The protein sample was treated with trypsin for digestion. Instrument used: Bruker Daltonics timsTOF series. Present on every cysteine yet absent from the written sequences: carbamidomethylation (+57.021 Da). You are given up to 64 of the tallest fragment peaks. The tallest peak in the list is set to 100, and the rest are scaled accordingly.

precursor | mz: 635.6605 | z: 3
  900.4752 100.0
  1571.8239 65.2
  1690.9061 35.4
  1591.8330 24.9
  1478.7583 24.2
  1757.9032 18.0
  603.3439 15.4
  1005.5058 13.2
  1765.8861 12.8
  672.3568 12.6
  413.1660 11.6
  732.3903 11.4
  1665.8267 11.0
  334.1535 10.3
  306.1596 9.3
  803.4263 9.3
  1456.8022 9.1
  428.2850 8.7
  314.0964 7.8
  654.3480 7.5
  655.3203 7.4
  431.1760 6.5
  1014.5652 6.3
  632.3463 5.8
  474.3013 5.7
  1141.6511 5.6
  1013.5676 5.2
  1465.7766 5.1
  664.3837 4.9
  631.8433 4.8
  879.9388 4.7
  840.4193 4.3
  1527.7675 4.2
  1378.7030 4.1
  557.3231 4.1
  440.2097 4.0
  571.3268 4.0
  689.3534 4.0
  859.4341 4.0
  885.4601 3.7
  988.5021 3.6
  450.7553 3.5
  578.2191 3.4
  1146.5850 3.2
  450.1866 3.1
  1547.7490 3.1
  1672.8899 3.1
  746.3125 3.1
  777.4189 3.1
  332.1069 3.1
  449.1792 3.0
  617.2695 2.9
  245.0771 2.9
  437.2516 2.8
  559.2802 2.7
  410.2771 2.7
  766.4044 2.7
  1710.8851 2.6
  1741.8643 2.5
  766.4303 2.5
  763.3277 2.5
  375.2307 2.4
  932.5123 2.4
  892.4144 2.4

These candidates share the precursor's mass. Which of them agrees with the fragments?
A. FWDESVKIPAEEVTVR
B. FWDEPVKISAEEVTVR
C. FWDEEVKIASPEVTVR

FWDESVKIPAEEVTVR, labeled A. The matched b and y ions number 18 for A, 12 for B and 10 for C.

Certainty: 99%
Assigned peaks:
  375.2307 y3
  474.3013 y4
  603.3439 y5
  732.3903 y6
  803.4263 y7
  900.4752 y8
  1013.5676 y9
  1141.6511 y10
  571.3268 y10++
  664.3837 y12++
  1456.8022 y13
  1571.8239 y14
  1757.9032 y15
  334.1535 b2
  449.1792 b3
  578.2191 b4
  892.4144 b7
  1005.5058 b8
  777.4189 y14-H2O++
  431.1760 b3-H2O
  746.3125 b6-H2O
  306.1596 a2
  245.0771 int(DE)
  314.0964 int(DES-H2O)
  332.1069 int(DES)
  410.2771 int(KIPA)
  428.2850 int(SVKI)
  1014.5652 y9 iso1